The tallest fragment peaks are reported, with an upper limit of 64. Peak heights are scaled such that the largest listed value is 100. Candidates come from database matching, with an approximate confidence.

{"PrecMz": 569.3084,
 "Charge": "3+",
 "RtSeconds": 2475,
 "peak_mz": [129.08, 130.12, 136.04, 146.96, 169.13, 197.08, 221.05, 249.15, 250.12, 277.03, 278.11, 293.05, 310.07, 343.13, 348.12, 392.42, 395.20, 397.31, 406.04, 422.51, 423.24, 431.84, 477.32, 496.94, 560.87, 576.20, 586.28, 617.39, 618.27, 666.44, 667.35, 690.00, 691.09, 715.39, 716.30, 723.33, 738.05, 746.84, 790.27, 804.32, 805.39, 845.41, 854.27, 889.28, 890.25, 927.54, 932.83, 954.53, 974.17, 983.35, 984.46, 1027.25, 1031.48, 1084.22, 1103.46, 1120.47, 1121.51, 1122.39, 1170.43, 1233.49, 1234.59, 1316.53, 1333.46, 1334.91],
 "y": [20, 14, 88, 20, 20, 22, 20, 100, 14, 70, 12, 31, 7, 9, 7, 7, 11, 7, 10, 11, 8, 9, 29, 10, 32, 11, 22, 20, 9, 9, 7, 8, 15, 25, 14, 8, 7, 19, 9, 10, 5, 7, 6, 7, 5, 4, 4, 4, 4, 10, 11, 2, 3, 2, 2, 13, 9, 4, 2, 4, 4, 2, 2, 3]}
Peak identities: 146.96 (y1 +K), 854.27 (y8), 1233.49 (y11 +IHE), 617.39 (y11^2), 715.39 (y13^2 +PV), 477.32 (y13^3), 277.03 (b2 +IY), 1103.46 (y10-NH3), 249.15 (a2), 560.87 (y10^2 or b9^2), 586.28 (y6 or b5), 723.33 (y7 or b6), 983.35 (y9 or b8), 1120.47 (y10 or b9), 136.04 (imm(Y))
Match: IYPVIHEMHPTLAGK (very strong)
Elemental formula: C79H124N20O20S | Monoisotopic mass: 1704.9021 Da | Share of listed intensity explained: 50% | Bond coverage: 4 of 14 | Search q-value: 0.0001

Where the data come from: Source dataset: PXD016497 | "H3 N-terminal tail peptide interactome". Sample: Xenopus laevis. Sample details: material: egg extract; extract: biotinylated H3.3 N-terminal tail peptide pull-down, streptavidin beads. The protease here was trypsin. Measured on Orbitrap Fusion (HCD). Low-resolution MS/MS; allow 0.5 m/z on fragment masses.